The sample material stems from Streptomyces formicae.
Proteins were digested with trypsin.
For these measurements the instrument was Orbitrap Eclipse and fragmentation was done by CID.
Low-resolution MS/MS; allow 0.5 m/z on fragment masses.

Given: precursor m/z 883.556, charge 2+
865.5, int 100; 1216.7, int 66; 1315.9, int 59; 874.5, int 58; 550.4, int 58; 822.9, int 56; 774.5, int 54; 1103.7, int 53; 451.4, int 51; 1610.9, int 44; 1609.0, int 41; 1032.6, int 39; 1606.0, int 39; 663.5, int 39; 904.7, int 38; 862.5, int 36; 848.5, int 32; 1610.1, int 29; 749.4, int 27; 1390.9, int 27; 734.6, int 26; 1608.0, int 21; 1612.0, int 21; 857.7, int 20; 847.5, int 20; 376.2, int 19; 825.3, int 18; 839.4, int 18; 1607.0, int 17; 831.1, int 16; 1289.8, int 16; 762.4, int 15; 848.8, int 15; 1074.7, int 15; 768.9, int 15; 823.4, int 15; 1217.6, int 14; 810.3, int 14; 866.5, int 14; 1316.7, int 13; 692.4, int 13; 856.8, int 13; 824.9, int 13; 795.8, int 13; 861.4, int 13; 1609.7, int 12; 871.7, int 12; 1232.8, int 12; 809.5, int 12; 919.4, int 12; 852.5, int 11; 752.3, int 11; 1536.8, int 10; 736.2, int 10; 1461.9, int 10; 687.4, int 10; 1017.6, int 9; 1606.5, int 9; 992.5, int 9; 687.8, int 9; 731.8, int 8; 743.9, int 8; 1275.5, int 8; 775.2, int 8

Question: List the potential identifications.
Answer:
1. [TMTpro]-ATGGTGLGLAIVK[TMTpro]: high

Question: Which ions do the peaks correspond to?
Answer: [(1216.7, "b11"), (1315.9, "b12"), (874.5, "prec-H2O^2"), (550.4, "y2"), (1103.7, "b10"), (451.4, "y1"), (1032.6, "b9"), (663.5, "y3"), (904.7, "y6"), (862.5, "b7"), (749.4, "b6"), (1390.9, "y12"), (734.6, "y4"), (847.5, "y5"), (376.2, "b1"), (1289.8, "y11"), (1074.7, "y8"), (1217.6, "b11+i"), (1316.7, "b12+i"), (692.4, "b5"), (1232.8, "y10"), (919.4, "b8")]

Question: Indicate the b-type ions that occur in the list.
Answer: b1, b5, b6, b7, b8, b9, b10, b11 and b12.

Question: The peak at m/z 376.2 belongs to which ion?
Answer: m/z: 376.2 | Ion: b1 | Description: the first residue (A), charge 1+

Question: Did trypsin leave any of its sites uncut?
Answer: It has none.

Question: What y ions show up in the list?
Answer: y1, y2, y3, y4, y5, y6, y8, y10, y11 and y12.